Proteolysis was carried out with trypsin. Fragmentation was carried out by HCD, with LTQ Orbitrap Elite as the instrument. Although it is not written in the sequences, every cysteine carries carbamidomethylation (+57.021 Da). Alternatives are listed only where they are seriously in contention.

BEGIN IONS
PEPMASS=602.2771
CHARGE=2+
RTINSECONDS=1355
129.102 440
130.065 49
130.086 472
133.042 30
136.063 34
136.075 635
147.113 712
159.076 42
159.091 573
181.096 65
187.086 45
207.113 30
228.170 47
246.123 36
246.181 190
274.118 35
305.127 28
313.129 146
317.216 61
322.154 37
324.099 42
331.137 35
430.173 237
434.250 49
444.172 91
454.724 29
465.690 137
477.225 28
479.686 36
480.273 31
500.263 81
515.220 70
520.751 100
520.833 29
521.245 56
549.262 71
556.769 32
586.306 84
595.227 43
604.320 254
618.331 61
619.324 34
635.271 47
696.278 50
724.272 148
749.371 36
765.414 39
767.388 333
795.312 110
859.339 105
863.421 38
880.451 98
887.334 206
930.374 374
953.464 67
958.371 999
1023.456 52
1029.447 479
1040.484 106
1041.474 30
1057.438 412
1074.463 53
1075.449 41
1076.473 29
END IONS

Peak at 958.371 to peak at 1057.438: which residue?
gap=99.067; residue=valine (V); residue mass=99.068

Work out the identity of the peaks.
147.113 (y1) | 246.181 (y2) | 317.216 (y3) | 480.273 (y4) | 765.414 (y6) | 880.451 (y7) | 1040.484 (y8) | 520.751 (y8^2+) | 324.099 (b2) | 595.227 (b4) | 724.272 (b5) | 887.334 (b6) | 444.172 (b6^2+) | 958.371 (b7) | 479.686 (b7^2+) | 1057.438 (b8) | 129.102 (y1-H2O) | 130.086 (y1-NH3) | 228.170 (y2-H2O) | 863.421 (y7-NH3) | 1023.456 (y8-NH3) | 696.278 (a5) | 859.339 (a6) | 930.374 (a7) | 1029.447 (a8) | 133.042 (imm C(cam)) | 136.075 (imm Y)

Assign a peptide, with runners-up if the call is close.
1) YCDREYAVK (prob. 0.99)